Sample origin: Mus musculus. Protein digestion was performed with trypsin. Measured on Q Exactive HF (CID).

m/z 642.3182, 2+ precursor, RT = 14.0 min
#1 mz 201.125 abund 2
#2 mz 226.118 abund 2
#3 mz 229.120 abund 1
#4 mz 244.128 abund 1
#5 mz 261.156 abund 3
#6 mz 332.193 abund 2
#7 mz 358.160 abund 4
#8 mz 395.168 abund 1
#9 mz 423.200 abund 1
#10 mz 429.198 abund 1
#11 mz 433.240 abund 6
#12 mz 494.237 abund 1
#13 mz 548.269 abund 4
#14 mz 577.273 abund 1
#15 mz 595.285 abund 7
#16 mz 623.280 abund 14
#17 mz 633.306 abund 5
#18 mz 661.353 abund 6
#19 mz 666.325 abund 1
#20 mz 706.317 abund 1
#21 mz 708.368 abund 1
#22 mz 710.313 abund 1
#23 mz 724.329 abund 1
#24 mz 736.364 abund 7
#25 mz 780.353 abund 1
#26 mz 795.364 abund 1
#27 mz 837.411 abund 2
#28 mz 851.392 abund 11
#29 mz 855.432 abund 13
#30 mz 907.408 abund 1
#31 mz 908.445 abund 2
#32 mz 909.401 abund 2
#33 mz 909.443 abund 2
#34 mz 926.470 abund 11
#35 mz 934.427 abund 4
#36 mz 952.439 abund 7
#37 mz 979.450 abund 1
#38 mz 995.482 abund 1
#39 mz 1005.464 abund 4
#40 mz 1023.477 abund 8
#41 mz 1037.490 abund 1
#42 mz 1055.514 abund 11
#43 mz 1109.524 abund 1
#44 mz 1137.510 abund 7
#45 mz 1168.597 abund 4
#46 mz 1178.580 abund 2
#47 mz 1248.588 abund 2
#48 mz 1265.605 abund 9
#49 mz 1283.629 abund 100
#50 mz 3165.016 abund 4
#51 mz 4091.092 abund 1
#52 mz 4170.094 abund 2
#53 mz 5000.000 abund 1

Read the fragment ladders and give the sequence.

The precursor ion at m/z 642.3182 carries charge 2+, so its neutral mass is 1282.622 Da.

The y ladder begins at 19.018 (water plus a proton) and is read from the C-terminus:
y2 261.156: +242.138 = a gap, perhaps E + L/I, or K + N
y3 332.193: +71.037 = A
y4 433.240: +101.047 = T
y5 548.269: +115.029 = D
y6 661.353: +113.084 = L/I
y7 855.432: +194.079 = H(+57.02)
y8 926.470: +71.038 = A
y9 1055.514: +129.044 = E
y10 1168.597: +113.083 = L/I
How far from the last y ion to MH+? 115.03 = D

b ions: N-terminus first, starting mass one proton (1.007):
b2 229.120: +228.113 = a gap, perhaps D + L/I, or E + V, or M + P
b3 358.160: +129.040 = E
b4 429.198: +71.038 = A
b5 623.280: +194.082 = H(+57.02)
b6 736.364: +113.084 = L/I
b7 851.392: +115.028 = D
b8 952.439: +101.047 = T
b9 1023.477: +71.038 = A
b10 1137.510: +114.033 = N
Interval from the last b ion to the full peptide (MH+ less H2O): 128.11 = K

Spectrum assigned to DLEAH[Carbamidomethyl]IDTANK (calc. 1282.615 Da). The masses do not tell L from I, so that choice is not read from the ladders.

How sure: 0.90
Peak annotations:
ion	m/z
y2	261.156
y3	332.193
y4	433.240
y5	548.269
y6	661.353
y7	855.432
y8	926.470
y9	1055.514
y10	1168.597
b2	229.120
b3	358.160
b4	429.198
b5	623.280
b6	736.364
b7	851.392
b8	952.439
b9	1023.477
b10	1137.510
y2-NH3	244.128
y8-NH3	909.443
b8-H2O	934.427
b9-H2O	1005.464
a2	201.125
a5	595.285
a6	708.368
a9	995.482
a10	1109.524
precursor-H2O 2+	633.306
precursor	1283.629
int(EAH[Carbamidomethyl])	395.168
int(H[Carbamidomethyl]ID)	423.200
int(AH[Carbamidomethyl]ID)	494.237